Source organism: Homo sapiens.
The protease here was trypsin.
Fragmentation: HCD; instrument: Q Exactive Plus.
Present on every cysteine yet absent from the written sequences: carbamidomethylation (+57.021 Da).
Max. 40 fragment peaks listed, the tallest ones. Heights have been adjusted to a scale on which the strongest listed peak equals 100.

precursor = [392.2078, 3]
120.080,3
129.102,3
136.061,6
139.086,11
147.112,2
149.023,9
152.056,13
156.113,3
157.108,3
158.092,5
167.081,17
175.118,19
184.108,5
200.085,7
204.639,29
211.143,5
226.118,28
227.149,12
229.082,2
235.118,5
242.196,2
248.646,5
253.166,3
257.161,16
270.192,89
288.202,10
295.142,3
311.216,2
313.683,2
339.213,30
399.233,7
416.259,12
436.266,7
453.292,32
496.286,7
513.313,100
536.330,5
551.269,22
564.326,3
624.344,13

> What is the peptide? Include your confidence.
RLS(+79.97)PQPQIR
Conf.: very high

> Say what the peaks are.
175.12 -> y1+; 288.20 -> y2+; 416.26 -> y3+; 513.31 -> y4+; 257.16 -> y4++; 270.19 -> b2+; 157.11 -> y1-H2O+; 158.09 -> y1-NH3+; 399.23 -> y3-NH3+; 496.29 -> y4-NH3+; 248.65 -> y4-NH3++; 624.34 -> y5-NH3+; 253.17 -> b2-NH3+; 339.21 -> b3-H3PO4+; 436.27 -> b4-H3PO4+; 564.33 -> b5-H3PO4+; 242.20 -> a2+; 226.12 -> internal-PQ

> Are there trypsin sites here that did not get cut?
The chain stayed uncut after R1, which makes 1.

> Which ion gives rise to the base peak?
m/z 513.313 represents y4+, namely the last 4 residues (PQIR), charge 1+.